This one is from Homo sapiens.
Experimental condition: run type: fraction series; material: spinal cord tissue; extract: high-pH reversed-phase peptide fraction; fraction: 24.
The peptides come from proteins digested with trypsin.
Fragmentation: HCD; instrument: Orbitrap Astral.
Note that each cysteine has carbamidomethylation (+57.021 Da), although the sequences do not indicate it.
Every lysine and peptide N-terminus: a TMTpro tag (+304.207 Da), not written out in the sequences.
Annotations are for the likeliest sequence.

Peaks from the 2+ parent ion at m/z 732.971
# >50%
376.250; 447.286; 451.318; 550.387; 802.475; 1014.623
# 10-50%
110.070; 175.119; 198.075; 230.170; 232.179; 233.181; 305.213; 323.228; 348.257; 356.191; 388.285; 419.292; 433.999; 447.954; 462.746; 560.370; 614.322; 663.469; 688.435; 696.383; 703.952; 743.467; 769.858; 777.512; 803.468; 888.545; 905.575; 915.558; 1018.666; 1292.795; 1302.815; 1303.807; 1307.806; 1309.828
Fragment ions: 451.32 = y1 +K | 550.39 = y2 +V | 663.47 = y3 +L | 777.51 = y4 +N | 905.58 = y5 +Q | 1018.67 = y6 +L | 376.25 = b1 +A | 447.29 = b2 +A | 560.37 = b3 +L | 688.44 = b4 +Q | 802.48 = b5 +N | 915.56 = b6 +L | 1014.62 = b7 +V | 888.55 = y5-NH3 | 348.26 = a1 | 419.29 = a2 | 356.19 = int LQN | 305.21 = whole tag
Candidates:
- AALQNLVK (99%)
Modified residues: only the fixed ones; Chemical formula: C54[13C]14H119N13[15N]4O17; Monoisotopic mass: 1463.9321 Da; Source protein: Importin subunit beta-1 (KPNB1, Q14974); Residues: 236-243; Taxon: Homo sapiens; Neutral mass: 1463.927 Da; Termini: one end was not made by the enzyme